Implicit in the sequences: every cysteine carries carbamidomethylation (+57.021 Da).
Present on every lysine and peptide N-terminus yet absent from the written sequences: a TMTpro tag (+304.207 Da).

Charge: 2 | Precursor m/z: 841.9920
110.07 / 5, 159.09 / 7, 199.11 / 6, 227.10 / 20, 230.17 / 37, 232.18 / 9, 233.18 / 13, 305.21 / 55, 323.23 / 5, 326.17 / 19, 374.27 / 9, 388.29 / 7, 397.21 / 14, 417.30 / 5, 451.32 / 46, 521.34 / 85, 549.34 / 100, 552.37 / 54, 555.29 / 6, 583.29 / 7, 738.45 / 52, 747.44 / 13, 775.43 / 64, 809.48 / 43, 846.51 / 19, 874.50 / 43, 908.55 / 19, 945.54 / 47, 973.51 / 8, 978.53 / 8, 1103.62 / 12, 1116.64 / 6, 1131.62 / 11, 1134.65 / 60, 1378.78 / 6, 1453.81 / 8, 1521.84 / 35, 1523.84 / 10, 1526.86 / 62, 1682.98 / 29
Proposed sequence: PFPEVAWTK
Probability correct: 0.99
Alternative assignments: none
Mods: only the fixed ones | Molecular formula: C69[13C]14H125N13[15N]4O19 | Cleavages seen: 6 of 8 | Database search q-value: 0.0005 | From protein: Titin (TTN, Q8WZ42) | Organism: Homo sapiens | Order not fixed by the main ion series: P1-F2, P3-E4
Identified fragments: Imm-W (159.09) | PE-CO internal (199.11) | PE internal (227.10) | cleaved tag (305.21) | PEV internal (326.17) | a1 (374.27) | PEVA internal (397.21) | y1 (451.32) | a2 (521.34) | b2 (549.34) | y2 (552.37) | PEVAW internal (583.29) | y3 (738.45) | a4 (747.44) | b4 (775.43) | y4 (809.48) | a5 (846.51) | b5 (874.50) | y5 (908.55) | b6 (945.54) | a7 (1103.62) | y7-H2O (1116.64) | b7 (1131.62) | y7 (1134.65) | prec (1682.98)

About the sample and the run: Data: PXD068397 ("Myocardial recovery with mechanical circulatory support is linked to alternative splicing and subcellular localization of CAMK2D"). Organism: Homo sapiens. Cleavage enzyme: trypsin. Run on Q Exactive HF-X. Multiply charged fragments may be listed at their singly charged m/z, since the data were charge-deconvoluted.